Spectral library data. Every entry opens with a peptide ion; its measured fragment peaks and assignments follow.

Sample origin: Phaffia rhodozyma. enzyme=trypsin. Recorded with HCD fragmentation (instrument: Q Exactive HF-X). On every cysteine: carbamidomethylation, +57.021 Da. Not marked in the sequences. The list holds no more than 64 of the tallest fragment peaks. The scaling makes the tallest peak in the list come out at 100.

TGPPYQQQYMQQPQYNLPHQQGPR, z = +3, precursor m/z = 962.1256
115.0867 4
136.0756 11 immonium Y
226.1185 21 internal QP
235.1188 4 internal PH
240.0978 4
256.1291 8 b3
257.1237 10 internal QQ
260.1066 6 internal MQ
272.1715 4 y2
329.1927 14 y3
353.1817 5 b4
358.1755 5 internal PPY
361.6880 6 y6^2+
388.1638 4 internal MQQ
389.1823 9 internal PYQ
410.2141 24 y7^2+
457.2517 11 y4
486.2350 11 internal PPYQ
503.2245 15 internal PQYN
516.2453 8 b5
551.2285 6 internal QQYM
585.3102 14 y5
605.3096 6 y10^2+
614.2949 6 internal PPYQQ
616.3081 12 a6
626.2920 4 b6-18
644.3038 8 b6
700.3455 4
709.3532 5 y12-17^2+
717.8649 46 y12^2+
722.3694 7 y6
742.3536 8 internal PPYQQQ
772.3645 6 b7
772.8876 6
773.3834 12 y13-17^2+
819.4214 100 y7
837.4108 5 y14-17^2+
900.4197 6 b8
903.7620 12
905.4162 10
909.4338 24 y22^3+
932.5051 14 y8
954.4373 5
992.9761 6 y16^2+
1036.4537 9
1046.5520 23 y9
1057.5050 4
1063.4844 7 b9
1112.5253 7 y18-17^2+
1114.5129 4
1121.0300 4 y18^2+
1164.5120 8
1176.5459 5 y19-17^2+
1194.5233 4 b10
1195.5229 5 b10 13C
1209.6111 17 y10
1292.5723 17
1306.6085 5 y21-17^2+
1315.1213 10 y21^2+
1315.6230 17 y21^2+ 13C
1337.6713 5 y11
1417.7010 4 y12-17
1434.7257 47 y12
1450.6414 6 b12
Probability correct: 0.99

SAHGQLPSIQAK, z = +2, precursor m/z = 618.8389
110.0715 38 immonium H
129.1023 29 y1-18
136.0755 9
141.1020 9
143.1180 23
147.1127 20 y1
159.0913 12
171.0762 8
171.1126 12
175.1189 33
186.1235 9
187.1076 17
200.1396 11 y2-18
201.1228 8 y2-17
218.1495 10 y2
243.1451 9
245.1130 32
253.1291 9
261.1551 10
271.1400 28
278.1245 10 b3-18
283.1409 9
296.1347 14 b3
300.1342 9
300.1670 11
370.6877 10
375.2416 15
383.1920 12
397.1818 10
415.1813 89
435.2345 10
469.2655 10
481.2133 10 b5
505.7718 25
539.8041 24 y10^2+
545.2852 31
546.2878 37
555.2661 13
561.2772 12
589.7883 10
594.2985 12 b6
601.2576 40
643.3765 27 y6
690.3090 9
706.3173 16
707.3177 34
708.3177 39
712.9320 9
740.3657 9
756.4632 9 y7
758.4492 11
819.4005 10
820.4046 26
821.4022 35
835.4006 11
873.4722 16
904.0090 8
934.4255 10
935.4296 44
936.4315 100
941.5410 25 y9
1065.4922 10
1178.0447 8
1178.5804 10
Probability correct: 0.99

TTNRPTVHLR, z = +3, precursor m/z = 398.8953
110.0715 10 immonium H
118.0864 4
120.0809 20
129.0659 3
129.1023 12
130.0863 11
136.0757 6
143.1179 31
147.1129 6
157.0972 6
171.1127 9
175.1078 6 a2
175.1189 11 y1
176.1070 6
177.1022 5
185.0919 5 b2-18
203.1025 3 b2
203.1181 3
210.9497 3
213.1347 6 y3^2+
216.0980 3
221.1284 100
226.1549 8
244.1654 47
249.1231 12
271.1513 3
286.1395 3
288.2033 6 y2
290.1836 3
290.6856 9
314.2002 10
338.6871 4
345.2131 9
359.1839 3
375.6666 7
378.2161 5
384.2315 3
389.2088 3
389.7120 3
417.0159 5
425.2614 9 y3
442.2401 3
446.2596 6
483.3115 4
485.2732 3
488.2770 4 y8-17^2+
496.7907 30 y8^2+
499.2983 3
503.2817 4
511.2861 3
514.3093 14
529.2985 3
538.3093 3 y9-18^2+
538.8062 5 y9-17^2+
547.3106 78 y9^2+
557.2911 3
580.3636 11
610.3668 3
612.3472 3
627.3934 37
671.3469 3 b6
676.3645 4
694.3767 7
722.4306 6 y6
Probability correct: 0.99